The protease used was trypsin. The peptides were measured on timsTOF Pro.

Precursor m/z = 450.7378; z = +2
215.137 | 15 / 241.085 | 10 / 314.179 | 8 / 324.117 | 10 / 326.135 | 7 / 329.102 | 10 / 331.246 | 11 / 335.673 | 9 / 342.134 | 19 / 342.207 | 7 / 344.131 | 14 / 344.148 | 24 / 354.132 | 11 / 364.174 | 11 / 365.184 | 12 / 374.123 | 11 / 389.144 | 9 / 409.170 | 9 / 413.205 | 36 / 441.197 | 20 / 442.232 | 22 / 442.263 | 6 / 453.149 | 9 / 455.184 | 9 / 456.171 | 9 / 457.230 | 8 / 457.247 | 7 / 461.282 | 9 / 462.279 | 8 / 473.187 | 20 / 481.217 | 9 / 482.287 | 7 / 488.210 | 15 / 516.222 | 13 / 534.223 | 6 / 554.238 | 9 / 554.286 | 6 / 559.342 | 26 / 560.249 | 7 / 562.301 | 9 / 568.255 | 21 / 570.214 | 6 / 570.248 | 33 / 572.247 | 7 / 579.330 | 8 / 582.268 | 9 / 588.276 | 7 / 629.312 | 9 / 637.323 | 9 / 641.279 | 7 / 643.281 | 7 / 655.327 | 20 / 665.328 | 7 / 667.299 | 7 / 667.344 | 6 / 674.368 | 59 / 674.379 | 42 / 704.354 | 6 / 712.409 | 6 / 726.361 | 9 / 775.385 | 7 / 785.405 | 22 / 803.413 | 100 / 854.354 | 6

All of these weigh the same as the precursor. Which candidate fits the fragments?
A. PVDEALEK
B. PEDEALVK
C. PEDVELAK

C; PEDVELAK. Per candidate, the matched b and y ions number 3 for A, 4 for B and 6 for C.

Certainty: almost certain, 99%
Ion assignments: 559.342 -> y5 | 674.368 -> y6 | 803.413 -> y7 | 342.134 -> b3 | 441.197 -> b4 | 570.248 -> b5 | 442.263 -> y4-H2O | 785.405 -> y7-H2O | 324.117 -> b3-H2O | 413.205 -> a4 | 442.232 -> p-NH3^2 | 457.230 -> internal-DVEL | 473.187 -> internal-EDVE